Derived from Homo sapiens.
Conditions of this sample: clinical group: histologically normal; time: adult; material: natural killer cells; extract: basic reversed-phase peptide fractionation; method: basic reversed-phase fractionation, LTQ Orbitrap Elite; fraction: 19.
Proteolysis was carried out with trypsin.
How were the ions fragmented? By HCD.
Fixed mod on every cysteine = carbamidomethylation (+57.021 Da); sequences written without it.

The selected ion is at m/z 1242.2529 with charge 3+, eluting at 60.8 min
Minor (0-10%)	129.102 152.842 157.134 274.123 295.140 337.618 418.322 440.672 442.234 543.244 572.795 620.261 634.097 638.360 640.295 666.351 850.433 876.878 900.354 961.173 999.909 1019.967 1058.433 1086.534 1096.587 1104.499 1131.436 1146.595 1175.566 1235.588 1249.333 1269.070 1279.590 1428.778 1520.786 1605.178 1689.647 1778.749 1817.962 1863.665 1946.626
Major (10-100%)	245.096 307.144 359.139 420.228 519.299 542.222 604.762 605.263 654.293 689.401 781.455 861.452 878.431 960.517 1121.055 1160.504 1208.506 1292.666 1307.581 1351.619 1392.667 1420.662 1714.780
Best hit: ALENDPDCRHVIPM(+15.99)NPNTNDLFNAVGDGIVLCK
Confidence: highly likely, 90%
Modified residues: oxidation on M14
Monoisotopic mass: 3723.7444 Da
Error: -2.0 ppm
From protein: Plastin-2 (LCP1, P13796)
Protein's organism: Homo sapiens
Neutral mass: 3723.737 Da
Order not shown by the fragments: A1-D5, D7-H10, P13-N19, F22-A24, G26-D27, G28-I29, C32-K33
Labelled peaks:
| m/z | ion |
|---|---|
| 307.144 | y2 |
| 420.228 | y3 |
| 519.299 | y4 |
| 689.401 | y6 |
| 861.452 | y8 |
| 960.517 | y9 |
| 1292.666 | y12 |
| 1520.786 | y14 |
| 543.244 | b5 |
| 640.295 | b6 |
| 1208.506 | b10 |
| 604.762 | b10²⁺ |
| 1307.581 | b11 |
| 654.293 | b11²⁺ |
| 1420.662 | b12 |
| 1160.504 | b20²⁺ |
| 129.102 | y1-H2O |
| 157.134 | a2 |
| 1279.590 | a11 |
| 1392.667 | a12 |
| 245.096 | internal PM(+15.99) |
| 274.123 | internal LC |
| 359.139 | internal PM(+15.99)N |
| 542.222 | internal PNTND |
| 605.263 | b10²⁺ isotope |